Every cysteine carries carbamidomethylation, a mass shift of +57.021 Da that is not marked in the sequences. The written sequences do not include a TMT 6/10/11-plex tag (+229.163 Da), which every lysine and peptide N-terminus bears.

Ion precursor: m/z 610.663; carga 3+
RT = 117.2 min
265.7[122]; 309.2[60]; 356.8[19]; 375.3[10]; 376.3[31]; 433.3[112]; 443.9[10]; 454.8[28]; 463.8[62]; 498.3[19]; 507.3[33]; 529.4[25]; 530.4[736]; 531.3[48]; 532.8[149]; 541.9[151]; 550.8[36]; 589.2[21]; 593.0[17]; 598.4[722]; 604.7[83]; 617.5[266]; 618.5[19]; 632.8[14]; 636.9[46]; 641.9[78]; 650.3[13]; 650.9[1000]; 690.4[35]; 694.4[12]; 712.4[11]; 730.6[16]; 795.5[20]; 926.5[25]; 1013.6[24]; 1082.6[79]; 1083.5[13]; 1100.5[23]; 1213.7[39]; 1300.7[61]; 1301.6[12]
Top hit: SFTETMSSLSPGK
Confidence in the match: very strong
PTMs: only the fixed ones | Chemical formula: C74[13C]8H134N16[15N]2O26S | Monoisotopic mass: 1828.9646 Da | Explained intensity: 92% | Backbone bonds with an ion: 9 of 12 | Protein's organism: Homo sapiens | Precursor neutral mass: 1828.967 Da | Order not fixed by the main ion series: S1-E4
Fragment annotation:
- y1+, 376.3
- y2+, 433.3
- y3+, 530.4
- y3++, 265.7
- y4+, 617.5
- y4++, 309.2
- y5+, 730.6
- b4+, 694.4
- b5+, 795.5
- b6+, 926.5
- b6++, 463.8
- b7+, 1013.6
- b7++, 507.3
- b8+, 1100.5
- b8++, 550.8
- b9+, 1213.7
- b10+, 1300.7
- b10++, 650.9
- b6-H2O++, 454.8
- b8-H2O+, 1082.6
- b8-H2O++, 541.9
- b9-H2O++, 598.4
- b10-H2O++, 641.9
- b11-H2O++, 690.4
- parent-H2O+++, 604.7
- y3+ isotope, 531.3
- y4+ isotope, 618.5
- b8-H2O+ isotope, 1083.5
- b10+ isotope, 1301.6

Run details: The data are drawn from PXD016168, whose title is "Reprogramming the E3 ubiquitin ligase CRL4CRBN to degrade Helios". The sample originates from Homo sapiens. The digesting enzyme was trypsin. The mass spectrometer used was Orbitrap Fusion Lumos, with CID as the fragmentation method. Fragment m/z values are accurate only to about 0.5.